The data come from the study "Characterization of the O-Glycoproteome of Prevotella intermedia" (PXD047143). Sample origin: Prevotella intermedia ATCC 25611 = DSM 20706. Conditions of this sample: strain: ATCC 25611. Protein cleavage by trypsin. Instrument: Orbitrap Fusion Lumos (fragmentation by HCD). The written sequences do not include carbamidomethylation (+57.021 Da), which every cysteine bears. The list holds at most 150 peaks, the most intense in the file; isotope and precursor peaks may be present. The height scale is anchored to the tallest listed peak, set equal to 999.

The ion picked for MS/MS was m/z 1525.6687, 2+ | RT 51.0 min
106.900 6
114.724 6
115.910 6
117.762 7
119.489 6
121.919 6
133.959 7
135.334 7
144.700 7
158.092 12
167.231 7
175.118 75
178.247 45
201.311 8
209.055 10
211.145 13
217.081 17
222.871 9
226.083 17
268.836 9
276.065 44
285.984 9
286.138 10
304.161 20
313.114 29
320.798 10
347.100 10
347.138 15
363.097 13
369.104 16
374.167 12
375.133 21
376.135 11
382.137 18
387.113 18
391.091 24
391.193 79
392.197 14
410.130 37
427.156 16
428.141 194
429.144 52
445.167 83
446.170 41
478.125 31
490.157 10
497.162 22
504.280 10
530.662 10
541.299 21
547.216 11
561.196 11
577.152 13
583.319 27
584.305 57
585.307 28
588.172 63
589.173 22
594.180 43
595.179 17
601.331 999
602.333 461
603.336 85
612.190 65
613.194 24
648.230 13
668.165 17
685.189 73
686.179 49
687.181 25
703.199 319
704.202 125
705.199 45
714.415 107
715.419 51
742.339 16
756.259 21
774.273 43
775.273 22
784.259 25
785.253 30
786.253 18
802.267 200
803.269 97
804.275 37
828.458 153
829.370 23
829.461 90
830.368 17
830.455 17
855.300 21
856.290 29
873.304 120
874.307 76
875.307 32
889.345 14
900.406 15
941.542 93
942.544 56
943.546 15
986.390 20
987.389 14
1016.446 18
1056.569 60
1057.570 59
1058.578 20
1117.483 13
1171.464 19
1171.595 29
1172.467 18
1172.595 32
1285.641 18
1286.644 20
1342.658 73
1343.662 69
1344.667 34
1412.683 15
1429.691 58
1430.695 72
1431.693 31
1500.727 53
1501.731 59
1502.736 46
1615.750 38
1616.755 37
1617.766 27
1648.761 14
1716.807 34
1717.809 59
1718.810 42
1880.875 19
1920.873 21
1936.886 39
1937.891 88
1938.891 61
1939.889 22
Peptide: [Gln->pyro-Glu]-QNSDCDVAIQGYTDASGNDDINIPLSER
Estimated confidence: confident, 99%
Also possible: none
Mods: cyclisation to pyroglutamate on the N-terminus
Calculated mass: 3049.3207 Da
Precursor mass error: +0.7 ppm
Share of listed intensity explained: 86%
Bonds covered: 26 of 27
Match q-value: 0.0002
Precursor neutral mass: 3049.323 Da
Fragment matches:
y(1)	175.118
y(2)	304.161
y(3)	391.193
y(4)	504.280
y(5)	601.331
y(6)	714.415
y(7)	828.458
y(8)	941.542
y(9)	1056.569
y(10)	1171.595
y(11)	1285.641
y(12)	1342.658
y(13)	1429.691
y(14)	1500.727
y(15)	1615.750
y(16)	1716.807
y(18)	1936.886
b(2)	226.083
b(3)	313.114
b(4)	428.141
b(5)	588.172
b(6)	703.199
b(7)	802.267
b(8)	873.304
b(9)	986.390
b(11)	1171.464
y(1)-NH3	158.092
y(3)-NH3	374.167
y(5)-H2O	583.319
y(5)-NH3	584.305
b(2)-NH3	209.055
b(4)-H2O	410.130
b(6)-H2O	685.189
b(6)-NH3	686.179
b(7)-H2O	784.259
b(8)-H2O	855.300
a(7)	774.273
int. IP	211.145
int. TD	217.081
int. DC	276.065
int. DVA	286.138
int. SDC	363.097
int. CDV	375.133
int. DCD	391.091
int. CDVA	446.170
int. SDCD	478.125
int. DCDV	490.157
int. CDV M+1	376.135
y(3) M+1	392.197
b(4) M+1	429.144
y(5)-NH3 M+1	585.307
b(5) M+1	589.173
y(5) M+1	602.333
y(5) M+2	603.336
b(6)-NH3 M+1	687.181
b(6) M+1	704.202
b(6) M+2	705.199
y(6) M+1	715.419
a(7) M+1	775.273
b(7) M+1	803.269
b(7) M+2	804.275
y(7) M+1	829.461
b(8) M+1	874.307
b(8) M+2	875.307
y(8) M+1	942.544
y(8) M+2	943.546
b(9) M+1	987.389
y(9) M+1	1057.570
y(9) M+2	1058.578
b(11) M+1	1172.467
y(10) M+1	1172.595
y(11) M+1	1286.644
y(12) M+1	1343.662
y(12) M+2	1344.667
y(13) M+1	1430.695
y(13) M+2	1431.693
y(14) M+1	1501.731
y(14) M+2	1502.736
y(15) M+1	1616.755
y(15) M+2	1617.766
y(16) M+1	1717.809
y(16) M+2	1718.810
y(18) M+1	1937.891
y(18) M+2	1938.891
y(18) M+3	1939.889